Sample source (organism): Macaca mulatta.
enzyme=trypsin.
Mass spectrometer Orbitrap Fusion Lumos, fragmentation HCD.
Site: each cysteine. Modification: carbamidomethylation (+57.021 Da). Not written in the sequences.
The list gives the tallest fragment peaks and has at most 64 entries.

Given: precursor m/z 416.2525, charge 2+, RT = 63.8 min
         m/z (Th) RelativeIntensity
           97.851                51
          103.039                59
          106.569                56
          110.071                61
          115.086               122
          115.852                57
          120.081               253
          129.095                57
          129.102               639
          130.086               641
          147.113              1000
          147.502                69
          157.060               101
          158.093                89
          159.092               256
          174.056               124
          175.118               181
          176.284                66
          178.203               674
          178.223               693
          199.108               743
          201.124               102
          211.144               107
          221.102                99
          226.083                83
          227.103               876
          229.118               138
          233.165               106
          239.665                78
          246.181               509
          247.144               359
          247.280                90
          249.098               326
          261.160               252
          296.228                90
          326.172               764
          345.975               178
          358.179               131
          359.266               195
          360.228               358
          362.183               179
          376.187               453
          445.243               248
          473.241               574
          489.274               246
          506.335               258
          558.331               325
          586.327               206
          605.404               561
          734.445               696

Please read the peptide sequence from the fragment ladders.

Precursor m/z 416.2525 at 2+ works out to 830.490 Da neutral mass.

For the y series, read from the C-terminus and start from water plus a proton (19.018):
y1 147.113: +128.095 = K
y2 246.181: +99.068 = V
y3 359.266: +113.085 = L/I
y4 506.335: +147.069 = F
y5 605.404: +99.069 = V
y6 734.445: +129.041 = E
The gap from the last y ion to the whole peptide (MH+) is 97.05, which corresponds to P

Beginning at a proton (1.007), read the b ions from the N-terminus:
b2 227.103: +226.096 = a mass that would fit E + P
b3 326.172: +99.069 = V
b4 473.241: +147.069 = F
b5 586.327: +113.086 = L/I
Final b -> MH+ less water: 227.16 = a mass that would fit K + V

PEVFLVK is the matched peptide, and its calculated mass is 830.490 Da. The mass differences alone cannot distinguish L from I.

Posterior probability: 0.99
Fragment matches: y1 at 147.113 | b2 at 227.103 | b3 at 326.172 | a2 at 199.108 | y6 at 734.445 | y1-NH3 at 130.086 | y1-H2O at 129.102 | b4 at 473.241 | y5 at 605.404 | y2 at 246.181 | internal EVF at 376.187 | internal VF at 247.144 | internal VFL at 360.228 | a5 at 558.331 | y4 at 506.335 | immonium F at 120.081 | internal FL at 261.160 | a4 at 445.243 | internal EVFL at 489.274 | b5 at 586.327 | y3 at 359.266 | internal EV at 229.118 | internal EVF-H2O at 358.179 | internal FL-CO at 233.165 | internal EV-CO at 201.124